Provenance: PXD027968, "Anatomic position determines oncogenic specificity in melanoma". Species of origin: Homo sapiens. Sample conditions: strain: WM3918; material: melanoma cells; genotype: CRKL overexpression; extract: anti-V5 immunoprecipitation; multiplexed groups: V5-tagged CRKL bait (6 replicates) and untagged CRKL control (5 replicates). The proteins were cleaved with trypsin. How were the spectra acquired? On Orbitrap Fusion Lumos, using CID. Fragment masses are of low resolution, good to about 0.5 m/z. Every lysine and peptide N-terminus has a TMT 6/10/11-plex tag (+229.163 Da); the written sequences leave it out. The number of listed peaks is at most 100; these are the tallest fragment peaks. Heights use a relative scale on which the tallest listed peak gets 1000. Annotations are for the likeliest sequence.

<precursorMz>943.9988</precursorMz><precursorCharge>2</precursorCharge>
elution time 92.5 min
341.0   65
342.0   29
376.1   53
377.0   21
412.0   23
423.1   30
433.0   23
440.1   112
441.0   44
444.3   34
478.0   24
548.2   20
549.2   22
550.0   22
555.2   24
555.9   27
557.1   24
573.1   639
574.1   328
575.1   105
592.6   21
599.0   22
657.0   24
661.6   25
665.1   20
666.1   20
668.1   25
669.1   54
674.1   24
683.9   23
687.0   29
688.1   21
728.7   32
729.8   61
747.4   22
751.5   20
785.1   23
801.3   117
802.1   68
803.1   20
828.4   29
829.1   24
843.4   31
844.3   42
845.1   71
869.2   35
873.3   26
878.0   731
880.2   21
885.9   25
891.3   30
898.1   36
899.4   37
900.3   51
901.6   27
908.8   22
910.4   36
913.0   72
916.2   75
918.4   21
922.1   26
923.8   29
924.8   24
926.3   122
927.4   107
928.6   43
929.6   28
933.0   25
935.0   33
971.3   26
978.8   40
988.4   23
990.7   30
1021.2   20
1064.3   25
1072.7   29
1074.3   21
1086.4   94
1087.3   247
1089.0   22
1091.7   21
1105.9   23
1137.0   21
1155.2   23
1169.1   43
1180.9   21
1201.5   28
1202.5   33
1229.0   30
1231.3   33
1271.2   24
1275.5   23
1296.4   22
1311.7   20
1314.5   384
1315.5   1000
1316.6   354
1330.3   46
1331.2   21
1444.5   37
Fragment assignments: no assignments
Candidates: none found
Neutral mass: 1885.983 Da